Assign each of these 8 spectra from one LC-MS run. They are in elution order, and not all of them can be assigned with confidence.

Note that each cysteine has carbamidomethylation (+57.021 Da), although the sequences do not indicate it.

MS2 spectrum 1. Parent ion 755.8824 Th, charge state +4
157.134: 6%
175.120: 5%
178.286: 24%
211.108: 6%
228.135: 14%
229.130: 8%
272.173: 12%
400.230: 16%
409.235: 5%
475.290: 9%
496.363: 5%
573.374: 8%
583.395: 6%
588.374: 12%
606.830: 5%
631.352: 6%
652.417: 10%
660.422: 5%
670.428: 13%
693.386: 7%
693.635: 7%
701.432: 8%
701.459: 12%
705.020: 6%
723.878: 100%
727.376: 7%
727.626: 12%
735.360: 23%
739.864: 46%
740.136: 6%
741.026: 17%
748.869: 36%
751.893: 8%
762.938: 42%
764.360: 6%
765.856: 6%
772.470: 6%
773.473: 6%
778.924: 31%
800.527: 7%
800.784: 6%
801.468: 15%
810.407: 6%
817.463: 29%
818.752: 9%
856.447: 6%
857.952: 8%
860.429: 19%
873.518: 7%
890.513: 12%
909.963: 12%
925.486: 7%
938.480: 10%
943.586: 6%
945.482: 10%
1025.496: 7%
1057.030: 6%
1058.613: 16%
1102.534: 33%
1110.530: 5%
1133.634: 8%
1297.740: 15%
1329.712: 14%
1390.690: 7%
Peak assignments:
* 400.230 = b7-H2O^2
* 409.235 = b7^2
* 496.363 = b4
* 583.395 = b5
* 652.417 = b6-H2O
* 670.428 = b6
* 735.360 = y20^3
* 764.360 = y6
* 817.463 = b7
* 860.429 = y15^2
* 909.963 = y16^2
* 945.482 = y17^2
* 1025.496 = y18^2
* 1102.534 = y20^2
* 1390.690 = y12
Candidate: RILLSSM(+15.99)PGCAVTEVEIDGVLHEYSTK (very likely)

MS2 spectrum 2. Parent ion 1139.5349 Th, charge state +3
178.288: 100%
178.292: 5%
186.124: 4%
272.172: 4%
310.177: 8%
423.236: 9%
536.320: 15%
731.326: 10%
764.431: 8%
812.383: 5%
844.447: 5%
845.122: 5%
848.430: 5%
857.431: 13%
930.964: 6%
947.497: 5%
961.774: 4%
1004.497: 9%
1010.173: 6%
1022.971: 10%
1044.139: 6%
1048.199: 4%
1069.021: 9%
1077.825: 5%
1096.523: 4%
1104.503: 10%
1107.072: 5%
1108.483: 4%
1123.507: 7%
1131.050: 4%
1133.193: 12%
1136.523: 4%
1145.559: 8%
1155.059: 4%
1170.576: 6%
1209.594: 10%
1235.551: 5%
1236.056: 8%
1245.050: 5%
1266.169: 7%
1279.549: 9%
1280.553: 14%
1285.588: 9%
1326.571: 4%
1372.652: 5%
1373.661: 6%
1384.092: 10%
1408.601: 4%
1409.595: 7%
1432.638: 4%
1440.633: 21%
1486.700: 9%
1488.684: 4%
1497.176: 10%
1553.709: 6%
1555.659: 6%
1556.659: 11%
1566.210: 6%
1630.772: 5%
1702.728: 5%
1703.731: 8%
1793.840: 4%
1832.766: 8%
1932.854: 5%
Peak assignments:
* 272.172 = y2
* 812.383 = y14^2
* 848.430 = y8
* 947.497 = y9
* 1022.971 = b18^2
* 1104.503 = b19^2
* 1136.523 = y20^2
* 1145.559 = b10
* 1209.594 = y11
* 1235.551 = b21^2
* 1236.056 = b21^2+i
* 1285.588 = y23-NH3^2
* 1372.652 = y12
* 1373.661 = y12+i
* 1432.638 = b13
* 1486.700 = y13
* 1630.772 = b15
* 1793.840 = b16
Candidate: RYPEVNASIDGDDVVYHNYFDVSMAVSTPR (very likely)
Looks chimeric with: IATHILDYQDEGKVEFFEGNFTEYEEYK (3+), giving y2 310.177, b4 423.236, b5 536.320, y5 731.326, b7 764.431, y8 1108.483, b10 1170.576, y10 1279.549, y12 1555.659, y13 1702.728

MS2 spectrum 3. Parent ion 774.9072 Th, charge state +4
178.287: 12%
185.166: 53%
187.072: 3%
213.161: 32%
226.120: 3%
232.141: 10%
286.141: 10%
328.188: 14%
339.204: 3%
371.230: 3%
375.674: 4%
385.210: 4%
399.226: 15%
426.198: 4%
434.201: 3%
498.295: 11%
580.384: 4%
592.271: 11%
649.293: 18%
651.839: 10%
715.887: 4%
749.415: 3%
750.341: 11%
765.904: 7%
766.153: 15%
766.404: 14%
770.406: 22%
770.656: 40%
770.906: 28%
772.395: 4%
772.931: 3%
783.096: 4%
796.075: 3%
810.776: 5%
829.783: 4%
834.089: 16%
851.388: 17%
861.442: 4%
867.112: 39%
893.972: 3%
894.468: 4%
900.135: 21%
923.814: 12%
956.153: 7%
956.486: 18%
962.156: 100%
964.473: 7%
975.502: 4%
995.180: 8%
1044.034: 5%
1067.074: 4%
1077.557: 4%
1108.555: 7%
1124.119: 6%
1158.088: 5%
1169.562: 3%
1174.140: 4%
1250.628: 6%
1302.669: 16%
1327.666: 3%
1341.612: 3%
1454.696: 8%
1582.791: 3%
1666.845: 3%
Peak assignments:
* 185.166 = a2
* 187.072 = int DA
* 213.161 = b2
* 226.120 = int PQ
* 232.141 = y2
* 286.141 = int VDA
* 328.188 = b3
* 339.204 = int PQL
* 371.230 = a4
* 375.674 = y8^2
* 385.210 = int VDAV
* 399.226 = b4
* 426.198 = y9^2
* 434.201 = y4
* 498.295 = b5
* 592.271 = y6
* 649.293 = y7
* 651.839 = y13^2
* 715.887 = y14^2
* 749.415 = b20^3
* 750.341 = y8
* 770.406 = prec-H2O^4
* 770.656 = prec-NH3^4
* 770.906 = prec-NH3^4+i
* 772.395 = y21^3
* 783.096 = b21^3
* 796.075 = y22^3
* 834.089 = y23^3
* 851.388 = y9
* 867.112 = y24^3
* 893.972 = y17^2
* 894.468 = y17^2+i
* 900.135 = y25^3
* 923.814 = y26^3
* 962.156 = y27^3
* 964.473 = y10
* 975.502 = y18^2
* 995.180 = y28^3
* 1044.034 = y19^2
* 1067.074 = b19^2
* 1077.557 = y11
* 1108.555 = y20^2
* 1158.088 = y21^2
* 1174.140 = b21^2
* 1250.628 = y23^2
* 1302.669 = y13
* 1666.845 = b15
Candidate: LVDAVVNAVEHYNEIKPQLLTTGGTSDGR (near certain)

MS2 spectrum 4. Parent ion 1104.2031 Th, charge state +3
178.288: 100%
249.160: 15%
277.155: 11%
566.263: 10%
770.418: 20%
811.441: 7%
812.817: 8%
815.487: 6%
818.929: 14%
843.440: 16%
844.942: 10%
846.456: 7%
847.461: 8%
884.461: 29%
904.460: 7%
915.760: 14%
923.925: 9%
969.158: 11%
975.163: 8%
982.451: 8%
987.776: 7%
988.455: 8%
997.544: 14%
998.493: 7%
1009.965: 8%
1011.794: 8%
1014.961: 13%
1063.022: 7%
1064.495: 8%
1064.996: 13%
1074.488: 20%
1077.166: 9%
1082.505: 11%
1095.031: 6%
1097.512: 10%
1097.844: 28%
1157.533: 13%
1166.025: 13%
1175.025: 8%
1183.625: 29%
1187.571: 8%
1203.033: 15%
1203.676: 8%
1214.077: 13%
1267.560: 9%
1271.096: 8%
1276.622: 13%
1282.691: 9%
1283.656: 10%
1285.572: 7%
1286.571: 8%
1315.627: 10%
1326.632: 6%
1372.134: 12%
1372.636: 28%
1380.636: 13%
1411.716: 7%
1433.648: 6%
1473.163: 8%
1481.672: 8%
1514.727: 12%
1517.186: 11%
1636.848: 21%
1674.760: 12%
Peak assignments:
* 770.418 = y7
* 818.929 = y14^2
* 884.461 = y8
* 997.544 = y9
* 998.493 = y17^2
* 1014.961 = b18^2
* 1064.495 = b19^2
* 1064.996 = b19^2+i
* 1074.488 = b10
* 1157.533 = b20^2
* 1183.625 = y10
* 1187.571 = b11
* 1214.077 = b21^2
* 1271.096 = b22^2
* 1282.691 = y11
* 1315.627 = b12
* 1514.727 = b14
* 1636.848 = y14
* 1674.760 = b15
Candidate: THSSYGNIDVLQQACPQEVWINPIDAQAR (very likely)

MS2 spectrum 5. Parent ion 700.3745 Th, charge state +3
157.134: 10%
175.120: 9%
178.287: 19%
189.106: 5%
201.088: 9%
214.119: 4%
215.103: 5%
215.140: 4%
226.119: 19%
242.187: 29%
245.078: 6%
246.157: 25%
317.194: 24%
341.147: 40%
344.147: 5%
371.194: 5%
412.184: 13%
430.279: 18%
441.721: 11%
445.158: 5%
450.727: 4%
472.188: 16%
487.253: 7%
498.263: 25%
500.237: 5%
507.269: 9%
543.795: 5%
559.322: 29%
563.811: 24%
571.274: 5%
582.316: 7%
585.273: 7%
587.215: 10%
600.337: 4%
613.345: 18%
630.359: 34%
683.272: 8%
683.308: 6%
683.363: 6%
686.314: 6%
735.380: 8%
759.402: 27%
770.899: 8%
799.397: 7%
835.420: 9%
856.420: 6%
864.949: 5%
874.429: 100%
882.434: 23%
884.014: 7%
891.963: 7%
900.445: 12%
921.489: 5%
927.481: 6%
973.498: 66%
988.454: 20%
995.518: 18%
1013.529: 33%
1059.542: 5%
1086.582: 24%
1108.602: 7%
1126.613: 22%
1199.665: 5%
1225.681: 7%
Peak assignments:
* 175.120 = y1
* 201.088 = int EA
* 214.119 = b2
* 215.103 = int VD
* 215.140 = int LT
* 245.078 = int DE
* 246.157 = y2
* 317.194 = y3
* 344.147 = int VDE
* 430.279 = y4
* 445.158 = int DEAE
* 487.253 = y9^2
* 543.795 = y10^2
* 559.322 = y5
* 600.337 = y11^2
* 630.359 = y6
* 686.314 = b7
* 759.402 = y7
* 799.397 = b8
* 856.420 = y8-H2O
* 874.429 = y8
* 882.434 = b9-H2O
* 900.445 = b9
* 973.498 = y9
* 995.518 = b10-H2O
* 1013.529 = b10
* 1086.582 = y10
* 1108.602 = b11-H2O
* 1126.613 = b11
* 1199.665 = y11
* 1225.681 = b12
Candidate: VNGQTGELTLLVDEAELAAR (near certain)

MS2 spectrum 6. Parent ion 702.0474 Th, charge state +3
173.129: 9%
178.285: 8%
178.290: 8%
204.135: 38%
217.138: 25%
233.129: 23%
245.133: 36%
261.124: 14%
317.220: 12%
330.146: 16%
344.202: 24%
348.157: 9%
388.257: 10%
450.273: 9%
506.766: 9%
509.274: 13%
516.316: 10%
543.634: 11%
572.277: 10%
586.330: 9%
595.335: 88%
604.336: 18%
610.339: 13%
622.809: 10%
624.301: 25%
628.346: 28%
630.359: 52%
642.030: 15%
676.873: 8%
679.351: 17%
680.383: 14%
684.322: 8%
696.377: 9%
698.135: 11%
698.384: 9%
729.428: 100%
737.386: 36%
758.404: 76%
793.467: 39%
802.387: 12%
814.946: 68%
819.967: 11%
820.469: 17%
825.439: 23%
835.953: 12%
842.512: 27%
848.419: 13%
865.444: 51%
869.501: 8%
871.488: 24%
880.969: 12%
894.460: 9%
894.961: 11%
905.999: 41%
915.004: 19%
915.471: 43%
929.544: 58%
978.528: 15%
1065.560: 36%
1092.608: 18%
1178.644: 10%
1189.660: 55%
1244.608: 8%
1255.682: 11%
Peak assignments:
* 330.146 = int M(+15.99)SL-H2O
* 348.157 = int M(+15.99)SL
* 572.277 = b4
* 586.330 = y10-H2O^2
* 595.335 = y10^2
* 622.809 = b10-H2O^2
* 679.351 = b11-H2O^2
* 696.377 = prec-NH3^3
* 729.428 = y6
* 758.404 = y13-NH3^2
* 842.512 = y7
* 915.471 = b7
* 1189.660 = y10
* 1244.608 = b10-H2O
Candidate: KEWQELTM(+15.99)SLLPRDITK (very likely)
Looks chimeric with: DFGKRPQVLDVPYLLSIQLDSFQK (4+), giving y4 509.274, y5 624.301, y6 737.386, y7 865.444, y8 978.528, y9 1065.560, y10 1178.644, b11 1255.682

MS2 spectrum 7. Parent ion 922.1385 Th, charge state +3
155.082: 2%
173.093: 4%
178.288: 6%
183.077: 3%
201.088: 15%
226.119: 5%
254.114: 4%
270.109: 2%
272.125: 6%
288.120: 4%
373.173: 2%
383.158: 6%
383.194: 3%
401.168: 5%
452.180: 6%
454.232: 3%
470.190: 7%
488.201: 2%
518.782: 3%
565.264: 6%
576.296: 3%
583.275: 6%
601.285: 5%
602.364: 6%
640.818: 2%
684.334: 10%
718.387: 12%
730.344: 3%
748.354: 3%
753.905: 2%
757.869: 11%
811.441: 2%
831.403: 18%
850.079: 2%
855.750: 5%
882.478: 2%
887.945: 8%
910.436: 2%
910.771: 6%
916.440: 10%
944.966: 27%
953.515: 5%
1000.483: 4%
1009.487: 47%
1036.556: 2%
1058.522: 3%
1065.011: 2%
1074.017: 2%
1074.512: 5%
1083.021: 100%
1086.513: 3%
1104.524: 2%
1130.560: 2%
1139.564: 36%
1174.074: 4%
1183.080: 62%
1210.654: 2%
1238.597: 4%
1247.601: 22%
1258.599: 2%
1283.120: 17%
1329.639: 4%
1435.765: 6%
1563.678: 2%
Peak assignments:
* 718.387 = y14^2
* 753.905 = y15^2
* 811.441 = y7
* 882.478 = y8
* 953.515 = y9
* 1058.522 = b9
* 1210.654 = y12
* 1258.599 = b11
* 1329.639 = b12
* 1435.765 = y14
Candidate: EVLDTCQVIAEAPQGSIAAYVISMAK (very likely)
Looks chimeric with: EAAESLFENLFFSEDRYDLSAVGR (3+), giving b2 201.088, b3 272.125, b4 401.168, b5 488.201, b6 601.285, y6 602.364, b7 748.354, y9 1036.556, b10 1104.524

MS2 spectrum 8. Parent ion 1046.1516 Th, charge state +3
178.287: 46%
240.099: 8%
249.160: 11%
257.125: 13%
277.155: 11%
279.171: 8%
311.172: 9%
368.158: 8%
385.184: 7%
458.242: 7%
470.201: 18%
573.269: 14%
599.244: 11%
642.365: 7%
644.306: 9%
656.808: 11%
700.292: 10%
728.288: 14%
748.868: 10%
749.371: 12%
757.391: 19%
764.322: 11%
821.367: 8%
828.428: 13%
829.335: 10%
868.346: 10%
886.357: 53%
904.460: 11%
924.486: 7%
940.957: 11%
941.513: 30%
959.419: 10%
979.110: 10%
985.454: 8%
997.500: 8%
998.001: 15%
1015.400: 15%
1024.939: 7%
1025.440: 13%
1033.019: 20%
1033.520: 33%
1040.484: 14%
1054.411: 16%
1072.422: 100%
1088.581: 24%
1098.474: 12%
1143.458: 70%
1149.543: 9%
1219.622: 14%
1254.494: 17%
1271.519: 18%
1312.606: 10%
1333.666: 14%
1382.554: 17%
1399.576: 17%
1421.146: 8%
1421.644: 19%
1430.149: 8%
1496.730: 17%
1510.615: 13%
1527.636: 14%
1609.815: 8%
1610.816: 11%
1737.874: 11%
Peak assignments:
* 748.868 = y14^2
* 749.371 = y14^2+i
* 1040.484 = prec-NH3^3
* 1496.730 = y14
* 1527.636 = b12
* 1609.815 = y15
* 1610.816 = y15+i
Candidate: IAQMCLCEFCVDITSMKVAERTGSSDK (toss-up)

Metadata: The specimen is from Escherichia coli. Proteins were digested with trypsin. Data were collected with HCD fragmentation on Orbitrap Fusion Lumos.